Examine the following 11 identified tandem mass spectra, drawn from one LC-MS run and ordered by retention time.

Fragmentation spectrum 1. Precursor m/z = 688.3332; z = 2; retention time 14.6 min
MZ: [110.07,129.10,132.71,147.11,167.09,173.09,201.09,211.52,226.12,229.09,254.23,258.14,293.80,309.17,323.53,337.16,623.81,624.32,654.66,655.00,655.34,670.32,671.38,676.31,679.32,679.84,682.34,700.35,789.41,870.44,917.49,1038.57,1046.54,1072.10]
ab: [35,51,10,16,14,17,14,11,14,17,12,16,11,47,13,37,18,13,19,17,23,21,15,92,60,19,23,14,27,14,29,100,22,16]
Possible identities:
1. EAEEKLPSDTEK - confident, 99%
Modifications: none
Formula: C57H94N14O25
Neutral mass: 1374.652 Da
Explained peaks:
y1-H2O	129.10
y1	147.11
a2	173.09
b2	201.09
y2-H2O	258.14
y11²⁺	623.81
y6	676.31
prec-H2O²⁺	679.32
b6-H2O	682.34
b6	700.35
y7	789.41
y8	917.49
y9	1046.54

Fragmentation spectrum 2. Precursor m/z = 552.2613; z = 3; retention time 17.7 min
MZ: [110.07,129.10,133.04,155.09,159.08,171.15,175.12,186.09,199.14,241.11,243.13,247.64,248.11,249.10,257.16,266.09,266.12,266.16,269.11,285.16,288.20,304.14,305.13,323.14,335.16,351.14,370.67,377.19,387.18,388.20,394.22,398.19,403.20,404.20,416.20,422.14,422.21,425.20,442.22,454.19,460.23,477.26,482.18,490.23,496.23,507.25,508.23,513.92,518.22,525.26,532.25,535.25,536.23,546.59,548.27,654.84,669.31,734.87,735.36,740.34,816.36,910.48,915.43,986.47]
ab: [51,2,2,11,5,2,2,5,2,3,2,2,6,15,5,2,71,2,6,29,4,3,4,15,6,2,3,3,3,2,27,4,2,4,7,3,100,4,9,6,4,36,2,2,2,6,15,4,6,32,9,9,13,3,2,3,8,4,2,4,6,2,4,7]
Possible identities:
1. DAC(cam)LREAVAHENNR - confident, 99%
Modifications: carbamidomethylation on C3
Formula: C65H107N25O24S
Neutral mass: 1653.762 Da
Explained peaks:
imm H	110.07
imm C(cam)	133.04
a2	159.08
y1	175.12
y5²⁺	335.16
y6²⁺	370.67
y3	403.20
y13³⁺	513.92
y4	532.25
prec-NH3³⁺	546.59
y11²⁺	654.84
y5	669.31
y12²⁺	734.87
y6	740.34
b7	816.36
b8	915.43
b9	986.47

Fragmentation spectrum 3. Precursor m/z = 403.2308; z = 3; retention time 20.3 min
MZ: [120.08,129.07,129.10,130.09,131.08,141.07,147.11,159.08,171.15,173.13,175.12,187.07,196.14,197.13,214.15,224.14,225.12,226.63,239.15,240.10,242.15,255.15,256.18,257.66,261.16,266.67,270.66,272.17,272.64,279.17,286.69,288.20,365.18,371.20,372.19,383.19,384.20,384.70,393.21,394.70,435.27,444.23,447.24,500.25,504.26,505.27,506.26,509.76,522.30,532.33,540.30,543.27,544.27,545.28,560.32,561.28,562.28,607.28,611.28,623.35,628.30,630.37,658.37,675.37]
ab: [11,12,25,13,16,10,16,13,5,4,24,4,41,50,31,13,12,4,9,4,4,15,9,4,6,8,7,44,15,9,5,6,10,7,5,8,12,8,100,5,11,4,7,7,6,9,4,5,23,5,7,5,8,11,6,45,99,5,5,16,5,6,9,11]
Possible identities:
1. KKADAATSFLR - fairly confident, 90%
Modifications: none
Formula: C53H90N16O16
Neutral mass: 1206.671 Da
Explained peaks:
imm F	120.08
b2²⁺	129.10
y1	175.12
y2	288.20
y3	435.27
y4	522.30
y10²⁺	540.30
y5	623.35

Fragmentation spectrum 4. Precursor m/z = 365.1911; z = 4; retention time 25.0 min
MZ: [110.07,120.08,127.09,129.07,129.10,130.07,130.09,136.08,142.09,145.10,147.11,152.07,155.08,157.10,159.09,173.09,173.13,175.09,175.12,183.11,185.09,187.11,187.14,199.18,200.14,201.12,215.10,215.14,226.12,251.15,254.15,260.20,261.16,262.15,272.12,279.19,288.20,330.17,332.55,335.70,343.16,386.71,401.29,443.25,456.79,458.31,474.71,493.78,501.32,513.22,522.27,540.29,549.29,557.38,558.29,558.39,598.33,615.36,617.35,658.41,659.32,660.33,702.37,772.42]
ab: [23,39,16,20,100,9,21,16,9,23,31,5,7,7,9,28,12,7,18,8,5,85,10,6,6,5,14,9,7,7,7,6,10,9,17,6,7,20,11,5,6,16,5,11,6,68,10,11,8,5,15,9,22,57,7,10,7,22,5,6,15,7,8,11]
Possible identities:
1. DVGAETLLHSC(cam)KK - confident, 99%
Modifications: carbamidomethylation on C11
Formula: C61H104N18O21S
Neutral mass: 1456.735 Da
Explained peaks:
imm H	110.07
y1-H2O	129.10
y1-NH3	130.09
y1	147.11
a2	187.11
b2	215.10
b3	272.12
y5²⁺	330.17
b4	343.16
y6²⁺	386.71
y7²⁺	443.25
y8²⁺	493.78
internal HSC(cam)K	513.22
y4	522.27
y9-H2O²⁺	549.29
y9²⁺	558.29
y5	659.32
y6	772.42

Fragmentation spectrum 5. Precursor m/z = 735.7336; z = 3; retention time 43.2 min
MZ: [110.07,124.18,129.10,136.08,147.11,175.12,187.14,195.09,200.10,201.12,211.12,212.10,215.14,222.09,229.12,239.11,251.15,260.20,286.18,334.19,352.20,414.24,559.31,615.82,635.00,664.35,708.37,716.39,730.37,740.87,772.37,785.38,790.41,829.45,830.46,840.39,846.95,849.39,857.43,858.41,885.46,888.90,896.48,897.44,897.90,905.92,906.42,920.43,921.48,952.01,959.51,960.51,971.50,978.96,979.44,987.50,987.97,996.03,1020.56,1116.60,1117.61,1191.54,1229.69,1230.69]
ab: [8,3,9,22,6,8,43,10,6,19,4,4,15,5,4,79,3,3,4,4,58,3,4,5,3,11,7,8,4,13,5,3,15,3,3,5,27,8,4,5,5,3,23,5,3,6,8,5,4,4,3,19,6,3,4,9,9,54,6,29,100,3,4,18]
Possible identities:
1. TIAQVLVHLHRNDYVAAER - fairly confident, 90%
Modifications: none
Formula: C97H157N31O28
Neutral mass: 2204.179 Da
Explained peaks:
imm H	110.07
imm Y	136.08
y1	175.12
a2	187.14
b2	215.14
b3	286.18
b4	414.24
y17³⁺	664.35
y6	708.37
y12²⁺	740.87
y13²⁺	790.41
y14²⁺	846.95
y15²⁺	896.48
y16-NH3²⁺	952.01
y16²⁺	960.51
y17²⁺	996.03

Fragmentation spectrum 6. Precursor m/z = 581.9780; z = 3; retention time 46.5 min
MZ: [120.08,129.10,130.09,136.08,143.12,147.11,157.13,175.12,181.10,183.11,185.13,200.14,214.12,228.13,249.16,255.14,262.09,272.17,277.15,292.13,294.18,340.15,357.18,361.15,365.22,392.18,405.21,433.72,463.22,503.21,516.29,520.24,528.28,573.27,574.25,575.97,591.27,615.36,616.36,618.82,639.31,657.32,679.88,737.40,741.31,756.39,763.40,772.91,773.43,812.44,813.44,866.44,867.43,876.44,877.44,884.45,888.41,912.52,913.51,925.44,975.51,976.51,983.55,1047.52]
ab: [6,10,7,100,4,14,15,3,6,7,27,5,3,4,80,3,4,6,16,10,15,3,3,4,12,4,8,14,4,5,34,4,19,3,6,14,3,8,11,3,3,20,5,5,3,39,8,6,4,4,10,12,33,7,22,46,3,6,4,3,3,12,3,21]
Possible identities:
1. QAADSERLALQALTEK - fairly confident, 90%
Modifications: none
Formula: C73H126N22O27
Neutral mass: 1742.912 Da
Explained peaks:
y1-H2O	129.10
y1-NH3	130.09
y1	147.11
b9-NH3²⁺	463.22
b10²⁺	528.28
prec-H2O³⁺	575.97
b12-H2O²⁺	618.82
y12²⁺	679.88
y13²⁺	737.40
b7-NH3	741.31
y14²⁺	772.91
b9-NH3	925.44

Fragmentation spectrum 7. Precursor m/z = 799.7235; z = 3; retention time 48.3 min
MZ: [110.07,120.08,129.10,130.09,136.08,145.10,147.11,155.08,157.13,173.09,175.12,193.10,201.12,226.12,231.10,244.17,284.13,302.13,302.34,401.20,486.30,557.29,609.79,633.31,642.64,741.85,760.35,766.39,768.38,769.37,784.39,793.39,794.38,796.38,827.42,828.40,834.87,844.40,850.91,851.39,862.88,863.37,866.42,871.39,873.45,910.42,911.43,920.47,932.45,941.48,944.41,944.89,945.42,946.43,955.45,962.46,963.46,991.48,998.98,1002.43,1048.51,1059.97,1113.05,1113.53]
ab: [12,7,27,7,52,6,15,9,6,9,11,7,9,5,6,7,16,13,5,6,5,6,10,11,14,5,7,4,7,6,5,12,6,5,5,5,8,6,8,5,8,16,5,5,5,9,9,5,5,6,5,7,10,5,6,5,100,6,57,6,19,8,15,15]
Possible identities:
1. ATEVAPQDFYQRFPSTETGPR - fairly confident, 90%
Modifications: none
Formula: C106H157N29O35
Neutral mass: 2396.149 Da
Explained peaks:
imm F	120.08
imm Y	136.08
a2	145.10
b2-H2O	155.08
b2	173.09
y1	175.12
internal PQ	226.12
internal TE	231.10
b3-H2O	284.13
b3	302.13
b4	401.20
y13-H2O²⁺	784.39
y13²⁺	793.39
y8	844.40
y14²⁺	850.91
b16-NH3²⁺	911.43
y16²⁺	963.46
y9	991.48
y17²⁺	998.98
y18²⁺	1048.51
y19²⁺	1113.05

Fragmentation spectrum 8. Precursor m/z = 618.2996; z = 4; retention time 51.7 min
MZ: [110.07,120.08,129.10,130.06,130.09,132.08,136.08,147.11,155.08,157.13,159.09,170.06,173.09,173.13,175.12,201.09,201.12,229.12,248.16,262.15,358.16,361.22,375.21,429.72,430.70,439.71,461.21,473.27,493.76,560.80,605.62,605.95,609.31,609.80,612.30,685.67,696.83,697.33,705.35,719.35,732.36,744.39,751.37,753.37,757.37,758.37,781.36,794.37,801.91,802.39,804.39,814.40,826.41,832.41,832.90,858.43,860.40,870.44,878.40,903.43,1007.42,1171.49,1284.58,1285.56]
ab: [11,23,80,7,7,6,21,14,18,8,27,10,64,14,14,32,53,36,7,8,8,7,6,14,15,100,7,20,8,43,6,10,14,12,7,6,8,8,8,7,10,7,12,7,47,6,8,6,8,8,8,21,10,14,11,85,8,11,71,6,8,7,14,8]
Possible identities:
1. AEGGTGEEHDLFAGLKPLEQESR - fairly confident, 90%
Modifications: none
Formula: C105H164N30O39
Neutral mass: 2469.169 Da
Explained peaks:
imm H	110.07
imm F	120.08
a2	173.09
y1	175.12
b2	201.09
y2	262.15
y7²⁺	429.72
y8²⁺	493.76
y18³⁺	685.67
y19³⁺	719.35
y21³⁺	757.37
y7	858.43
y15²⁺	870.44
b18-NH3²⁺	903.43

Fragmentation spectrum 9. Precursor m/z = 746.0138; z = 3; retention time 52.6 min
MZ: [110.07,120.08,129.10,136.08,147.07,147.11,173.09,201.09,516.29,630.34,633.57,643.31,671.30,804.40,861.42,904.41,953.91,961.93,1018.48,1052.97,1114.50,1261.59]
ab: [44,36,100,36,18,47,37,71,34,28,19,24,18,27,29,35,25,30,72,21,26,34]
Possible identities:
1. AELDDLRGEDFNGSSNPLMR - fairly confident, 90%
Modifications: none
Formula: C92H146N28O35S
Neutral mass: 2235.020 Da
Explained peaks:
imm F	120.08
a2	173.09
b2	201.09
y4	516.29
y5	630.34
y7	804.40
y8	861.42
y16²⁺	904.41
y17²⁺	961.93
y18²⁺	1018.48
b10	1114.50
b11	1261.59

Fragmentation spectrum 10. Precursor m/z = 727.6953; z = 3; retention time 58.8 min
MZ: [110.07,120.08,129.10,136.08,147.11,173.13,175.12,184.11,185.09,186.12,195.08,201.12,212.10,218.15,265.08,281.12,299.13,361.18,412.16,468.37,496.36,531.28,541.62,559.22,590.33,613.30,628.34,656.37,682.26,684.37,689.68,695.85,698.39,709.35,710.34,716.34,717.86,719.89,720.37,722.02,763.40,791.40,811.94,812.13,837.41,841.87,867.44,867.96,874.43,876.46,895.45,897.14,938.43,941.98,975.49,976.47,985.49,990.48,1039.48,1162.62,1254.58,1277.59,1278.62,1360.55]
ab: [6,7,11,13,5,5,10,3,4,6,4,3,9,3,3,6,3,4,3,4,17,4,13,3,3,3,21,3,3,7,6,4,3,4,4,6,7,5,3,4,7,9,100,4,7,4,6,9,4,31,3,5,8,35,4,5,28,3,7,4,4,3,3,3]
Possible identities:
1. NPSMEPSASTPFRVTGFLSR - fairly confident, 90%
Modifications: none
Formula: C95H149N27O30S
Neutral mass: 2180.064 Da
Explained peaks:
imm F	120.08
internal VT-CO	173.13
y1	175.12
a2	184.11
internal PS	185.09
b2-NH3	195.08
internal VT	201.12
b2	212.10
b3-H2O	281.12
b3	299.13
b4-H2O	412.16
b5	559.22
y10²⁺	590.33
y12²⁺	684.37
y19³⁺	689.68
y13²⁺	719.89
prec-NH3³⁺	722.02
y14²⁺	763.40
y15²⁺	811.94
y16-H2O²⁺	867.44
y16²⁺	876.46
y17²⁺	941.98
y18²⁺	985.49

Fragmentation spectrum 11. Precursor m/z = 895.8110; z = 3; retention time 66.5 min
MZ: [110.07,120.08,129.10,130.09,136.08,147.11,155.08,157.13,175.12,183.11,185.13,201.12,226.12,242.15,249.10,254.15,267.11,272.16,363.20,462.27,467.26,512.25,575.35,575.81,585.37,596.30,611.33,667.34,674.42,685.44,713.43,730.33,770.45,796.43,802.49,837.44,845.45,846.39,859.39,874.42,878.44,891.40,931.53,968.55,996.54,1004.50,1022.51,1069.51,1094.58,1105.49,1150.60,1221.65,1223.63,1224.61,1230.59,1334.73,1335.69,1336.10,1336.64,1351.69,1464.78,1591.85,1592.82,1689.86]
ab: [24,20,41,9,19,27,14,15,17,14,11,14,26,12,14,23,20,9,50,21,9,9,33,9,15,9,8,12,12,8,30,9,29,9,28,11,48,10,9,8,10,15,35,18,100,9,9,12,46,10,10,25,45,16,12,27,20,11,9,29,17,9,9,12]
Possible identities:
1. RITTIQGPEPGALQEYEQVLVSTR - confident, 99%
Modifications: none
Formula: C117H193N33O39
Neutral mass: 2684.411 Da
Explained peaks:
imm Y	136.08
internal GP	155.08
internal AL-CO	157.13
y1	175.12
internal AL	185.13
internal PGA	226.12
internal IQ	242.15
y3	363.20
y4	462.27
internal PGALQ	467.26
y5	575.35
b11²⁺	575.81
b5	585.37
b12²⁺	611.33
y11-H2O²⁺	667.34
y6	674.42
a6	685.44
b6	713.43
b7	770.45
b15²⁺	796.43
y7	802.49
y15²⁺	845.45
y8	931.53
a9	968.55
b9	996.54
y9	1094.58
b12	1221.65
y10	1223.63
b13	1334.73
y11	1351.69
y12	1464.78
b15	1591.85
y14	1592.82

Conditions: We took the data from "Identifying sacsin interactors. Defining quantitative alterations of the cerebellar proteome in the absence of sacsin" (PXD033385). Species in the dataset: Homo sapiens and Mus musculus. Recorded for this sample: strain: C57BL/6; material: cerebellum; genotype: Sacs knockout; extract: whole tissue lysate (8 M urea); method: Orbitrap Exploris 480. The protease here was trypsin. Ions fragmented via HCD.